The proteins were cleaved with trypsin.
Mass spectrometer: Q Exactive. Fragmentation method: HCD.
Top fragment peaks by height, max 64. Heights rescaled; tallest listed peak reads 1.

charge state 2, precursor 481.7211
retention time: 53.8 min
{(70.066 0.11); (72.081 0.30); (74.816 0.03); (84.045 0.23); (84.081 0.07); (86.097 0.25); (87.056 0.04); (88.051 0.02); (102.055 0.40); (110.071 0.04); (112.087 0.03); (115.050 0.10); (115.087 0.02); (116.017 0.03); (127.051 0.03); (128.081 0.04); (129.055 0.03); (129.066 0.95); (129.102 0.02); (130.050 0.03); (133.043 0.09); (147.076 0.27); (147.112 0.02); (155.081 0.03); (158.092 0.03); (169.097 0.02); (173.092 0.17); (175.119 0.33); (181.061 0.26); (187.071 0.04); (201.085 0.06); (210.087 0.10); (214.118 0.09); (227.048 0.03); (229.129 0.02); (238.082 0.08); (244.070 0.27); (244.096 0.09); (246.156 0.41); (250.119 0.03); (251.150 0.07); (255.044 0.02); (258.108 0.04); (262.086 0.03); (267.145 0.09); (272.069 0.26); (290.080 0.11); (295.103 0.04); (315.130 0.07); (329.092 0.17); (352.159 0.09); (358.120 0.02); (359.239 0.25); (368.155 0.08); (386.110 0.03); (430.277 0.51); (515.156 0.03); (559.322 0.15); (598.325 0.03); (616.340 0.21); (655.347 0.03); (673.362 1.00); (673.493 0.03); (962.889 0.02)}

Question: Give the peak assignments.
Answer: 175.119 y1 | 246.156 y2 | 359.239 y3 | 430.277 y4 | 559.322 y5 | 616.340 y6 | 673.362 y7 | 290.080 b2 | 158.092 y1-17 | 229.129 y2-17 | 598.325 y6-18 | 655.347 y7-18 | 272.069 b2-18 | 329.092 b3-18 | 386.110 b4-18 | 515.156 b5-18 | 102.055 a1 | 262.086 a2 | 87.056 int GG-28 | 115.050 int GG | 173.092 int EA-28 | 187.071 int GE | 201.085 int EA | 258.108 int GEA | 315.130 int GGEA | 84.045 Imm-E-18 | 86.097 Imm-L/I | 112.087 Imm-R-17 | 133.043 Imm-C(cam)

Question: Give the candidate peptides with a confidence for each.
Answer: EC[+57.0215]GGEALAR
Probability correct: 99%

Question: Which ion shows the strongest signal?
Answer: The ion y7 gives the peak at m/z 673.362; it corresponds to the last 7 residues (GGEALAR), charge 1+.